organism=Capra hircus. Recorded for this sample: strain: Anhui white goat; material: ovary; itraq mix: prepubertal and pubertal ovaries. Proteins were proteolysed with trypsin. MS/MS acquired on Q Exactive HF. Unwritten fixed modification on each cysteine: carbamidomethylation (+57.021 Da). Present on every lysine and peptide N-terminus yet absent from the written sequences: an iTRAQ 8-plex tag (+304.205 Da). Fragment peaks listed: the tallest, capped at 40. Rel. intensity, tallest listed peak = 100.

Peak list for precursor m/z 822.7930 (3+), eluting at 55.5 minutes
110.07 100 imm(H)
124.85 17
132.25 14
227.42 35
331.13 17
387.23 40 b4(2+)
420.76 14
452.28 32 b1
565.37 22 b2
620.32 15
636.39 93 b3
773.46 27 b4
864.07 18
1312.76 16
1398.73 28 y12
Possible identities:
1. FIAHVPVPSQQEIEEALVR	90%
Calculated monoisotopic mass: 2465.3585 Da
Precursor error: -0.5 ppm
Matched intensity: 70%
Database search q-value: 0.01